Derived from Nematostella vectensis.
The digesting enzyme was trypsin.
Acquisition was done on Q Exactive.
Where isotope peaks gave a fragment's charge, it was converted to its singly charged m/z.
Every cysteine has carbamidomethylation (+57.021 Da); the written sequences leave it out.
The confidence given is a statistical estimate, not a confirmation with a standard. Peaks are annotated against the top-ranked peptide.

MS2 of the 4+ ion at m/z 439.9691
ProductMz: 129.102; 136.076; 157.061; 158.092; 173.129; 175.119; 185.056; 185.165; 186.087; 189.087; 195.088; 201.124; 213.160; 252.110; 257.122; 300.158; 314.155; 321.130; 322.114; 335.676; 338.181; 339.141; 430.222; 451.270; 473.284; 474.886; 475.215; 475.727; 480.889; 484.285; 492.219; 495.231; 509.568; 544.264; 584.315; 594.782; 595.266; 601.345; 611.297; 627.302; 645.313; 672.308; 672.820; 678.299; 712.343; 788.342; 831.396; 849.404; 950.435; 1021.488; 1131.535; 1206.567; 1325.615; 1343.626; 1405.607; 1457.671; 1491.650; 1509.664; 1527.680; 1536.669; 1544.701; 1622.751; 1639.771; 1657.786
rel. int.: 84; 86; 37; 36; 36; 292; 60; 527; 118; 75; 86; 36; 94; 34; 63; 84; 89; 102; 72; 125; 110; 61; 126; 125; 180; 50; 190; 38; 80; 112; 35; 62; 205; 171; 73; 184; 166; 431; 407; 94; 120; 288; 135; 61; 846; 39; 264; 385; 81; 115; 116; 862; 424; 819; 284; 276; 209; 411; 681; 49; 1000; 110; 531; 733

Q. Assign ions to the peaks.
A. y1 (175.119); y2 (338.181); y3 (451.270); y4 (611.297); y5 (712.343); y6 (849.404); y7++ (475.727); y8 (1021.488); y10 (1206.567); y11 (1343.626); y12 (1457.671); y13 (1544.701); y14 (1657.786); b2 (213.160); y1-NH3 (158.092); y6-H2O (831.396); y9-H2O (1131.535); y10-H2O++ (594.782); y11-H2O (1325.615); y13-NH3 (1527.680); y14-H2O (1639.771); a2 (185.165); internal LS-CO (173.129); internal GQ (186.087); internal HG (195.088); internal LS (201.124); internal NH (252.110); internal GQA (257.122); internal SNH-H2O (321.130); internal SNH (339.141); immonium Y (136.076)

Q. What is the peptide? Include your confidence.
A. VLSNHGQATHTCIYR
Est. probability: 99%